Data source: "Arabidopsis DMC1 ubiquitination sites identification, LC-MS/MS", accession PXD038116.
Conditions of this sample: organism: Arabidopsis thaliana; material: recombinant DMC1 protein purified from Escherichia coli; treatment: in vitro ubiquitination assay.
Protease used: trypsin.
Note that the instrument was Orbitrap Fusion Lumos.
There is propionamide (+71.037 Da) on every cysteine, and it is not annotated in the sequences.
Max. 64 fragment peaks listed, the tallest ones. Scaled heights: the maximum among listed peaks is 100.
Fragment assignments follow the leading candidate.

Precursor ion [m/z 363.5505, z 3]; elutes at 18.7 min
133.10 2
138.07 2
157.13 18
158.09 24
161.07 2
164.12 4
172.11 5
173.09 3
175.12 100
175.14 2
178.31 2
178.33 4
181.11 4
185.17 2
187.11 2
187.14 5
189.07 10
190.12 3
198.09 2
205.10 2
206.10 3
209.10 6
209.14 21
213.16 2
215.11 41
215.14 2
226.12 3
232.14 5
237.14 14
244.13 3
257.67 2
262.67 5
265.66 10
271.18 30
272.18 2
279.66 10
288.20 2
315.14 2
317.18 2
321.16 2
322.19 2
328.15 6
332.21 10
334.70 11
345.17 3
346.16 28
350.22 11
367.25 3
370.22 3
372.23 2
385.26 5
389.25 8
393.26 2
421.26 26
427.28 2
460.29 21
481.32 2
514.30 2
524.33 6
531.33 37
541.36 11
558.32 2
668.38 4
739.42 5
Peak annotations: 175.12 is y1 +R; 288.20 is y2 +I; 389.25 is y3 +T; 460.29 is y4 +A; 531.33 is y5 +A; 668.38 is y6 +H; 334.70 is y6²⁺; 739.42 is y7 +A; 370.22 is y7²⁺; 237.14 is b2 +HV; 350.22 is b3 +L; 421.26 is b4 +A; 558.32 is b5 +H; 279.66 is b5²⁺; 158.09 is y1-NH3; 372.23 is y3-NH3; 514.30 is y5-NH3; 332.21 is b3-H2O; 209.14 is a2; 393.26 is a4; 173.09 is internal AT; 181.11 is internal AH-CO; 185.17 is internal VL-CO; 187.14 is internal TI-CO; 209.10 is internal AH; 213.16 is internal VL; 215.14 is internal TI; 226.12 is internal AAT-H2O; 244.13 is internal AAT; 322.19 is internal LAH
Candidate: HVLAHAATIR
Probability correct: 99%
PTMs: none | Molecular formula: C48H81N17O12 | Calculated monoisotopic mass: 1087.6251 Da | Precursor error: +4.2 ppm | Cleavages seen: 8 of 9 | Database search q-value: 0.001 | Observed mass: 1087.630 Da | Order not shown by the fragments: H1-V2